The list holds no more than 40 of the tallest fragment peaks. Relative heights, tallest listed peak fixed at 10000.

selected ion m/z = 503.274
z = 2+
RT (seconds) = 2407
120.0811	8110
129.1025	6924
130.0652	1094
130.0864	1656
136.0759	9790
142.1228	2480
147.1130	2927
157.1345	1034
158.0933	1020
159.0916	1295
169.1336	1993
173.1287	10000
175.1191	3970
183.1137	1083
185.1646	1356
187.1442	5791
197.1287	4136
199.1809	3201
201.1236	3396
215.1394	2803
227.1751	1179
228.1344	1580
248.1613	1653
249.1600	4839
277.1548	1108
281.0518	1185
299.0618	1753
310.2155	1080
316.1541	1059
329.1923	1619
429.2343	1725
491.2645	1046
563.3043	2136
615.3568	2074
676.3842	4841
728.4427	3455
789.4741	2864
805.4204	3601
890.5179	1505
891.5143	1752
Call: SLESFLGPR
Estimated confidence: fairly high, 95%
Competing matches: none
Chemical formula: C45H72N12O14 | Theoretical neutral mass: 1004.5291 Da | Bond coverage: 4 of 8 | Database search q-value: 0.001 | Precursor neutral mass: 1004.533 Da | Peptide ends: one end was not made by the enzyme | Order taken from the database: S1-L2, S4-L6, G7-P8
Annotated peaks:
120.0811 imm F
158.0933 y1-17
173.1287 a2
175.1191 y1
183.1137 b2-18
201.1236 b2
329.1923 y3
676.3842 y6
805.4204 y7

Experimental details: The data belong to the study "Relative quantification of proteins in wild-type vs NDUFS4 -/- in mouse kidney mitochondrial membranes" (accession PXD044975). Sample organism: Mus musculus. Proteolysis: trypsin. Instrument = Q Exactive HF; fragmentation = HCD.